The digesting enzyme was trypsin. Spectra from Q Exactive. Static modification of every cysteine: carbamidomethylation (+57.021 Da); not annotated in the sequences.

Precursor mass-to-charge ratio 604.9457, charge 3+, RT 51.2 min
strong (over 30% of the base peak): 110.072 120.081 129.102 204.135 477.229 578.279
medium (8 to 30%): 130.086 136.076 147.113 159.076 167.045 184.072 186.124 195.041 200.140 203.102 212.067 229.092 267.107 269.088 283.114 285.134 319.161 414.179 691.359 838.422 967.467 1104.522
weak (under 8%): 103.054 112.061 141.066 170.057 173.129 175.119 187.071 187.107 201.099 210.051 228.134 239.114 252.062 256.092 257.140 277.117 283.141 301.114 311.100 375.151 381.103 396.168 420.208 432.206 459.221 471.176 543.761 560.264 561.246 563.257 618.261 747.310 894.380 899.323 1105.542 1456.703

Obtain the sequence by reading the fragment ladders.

Precursor (3+) at m/z 604.9457: neutral mass 1811.815 Da.

y ions: C-terminus first, starting mass water plus a proton (19.018):
y1 147.113: +128.095 = K
y2 204.135: +57.022 = G
y3 319.161: +115.026 = perhaps D
y4 420.208: +101.047 = T
y5 477.229: +57.021 = G
y6 578.279: +101.050 = T
y7 691.359: +113.080 = L/I
y8 838.422: +147.063 = F
y9 967.467: +129.045 = E
y10 1104.522: +137.055 = H
Intact peptide (MH+) less the final y ion: 708.30 = a gap that this step does not resolve

What the steps support is (708.30 Da)HEFLTGT(115.026 Da)GK; they leave the rest open. L = Leu or Ile.

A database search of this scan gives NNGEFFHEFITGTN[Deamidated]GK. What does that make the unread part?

708.30 Da is NNGEFF, whose residues add up to 708.287.
115.026 Da is N[Deamidated], whose residues add up to 115.027.
The whole peptide comes to 1811.811 Da, against 1811.815 measured.

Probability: 0.99
Peak identities:
- H immonium, 110.072
- F immonium, 120.081
- y(1)-18, 129.102
- y(1)-17, 130.086
- internal-TG-18, 141.066
- y(1), 147.113
- internal-TG, 159.076
- y(2)-18, 186.124
- internal-GE, 187.071
- y(2)-17, 187.107
- a(2), 201.099
- y(2), 204.135
- b(2)-17, 212.067
- b(2), 229.092
- internal-HE-28, 239.114
- internal-FH-28, 257.140
- internal-HE, 267.107
- b(3)-17, 269.088
- internal-EF, 277.117
- internal-FH, 285.134
- internal-NGE, 301.114
- y(3), 319.161
- internal-TGTN[Deamidated], 375.151
- internal-FHE-18, 396.168
- internal-FHE, 414.179
- y(4), 420.208
- y(5)-18, 459.221
- y(5), 477.229
- y(10)-18(2+), 543.761
- y(6)-18, 560.264
- y(6)-17, 561.246
- y(6), 578.279
- y(7), 691.359
- y(8), 838.422
- y(9), 967.467
- y(10), 1104.522